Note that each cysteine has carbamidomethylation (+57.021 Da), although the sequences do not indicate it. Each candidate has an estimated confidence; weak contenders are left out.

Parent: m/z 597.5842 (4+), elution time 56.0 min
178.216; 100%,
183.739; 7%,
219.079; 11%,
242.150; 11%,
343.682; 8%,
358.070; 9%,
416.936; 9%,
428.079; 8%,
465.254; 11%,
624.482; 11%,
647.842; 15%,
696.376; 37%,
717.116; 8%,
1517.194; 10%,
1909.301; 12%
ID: LQSLLAK[GG]QPPTAAGRPVDASPR (uncertain)
Precursor neutral mass: 2386.308 Da
Annotation: 242.150 -> b2, 647.842 -> y13^2+, 696.376 -> y14^2+

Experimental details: Source organism: Homo sapiens. Recorded for this sample: strain: HEK293T; material: cells; genotype: mysterin RING finger and ATPase mutant (H4014N/K2426A/K2775A) overexpression; extract: K-ε-GG ubiquitin remnant peptide enrichment. The protease here was trypsin. Setup: Orbitrap Fusion Lumos, HCD.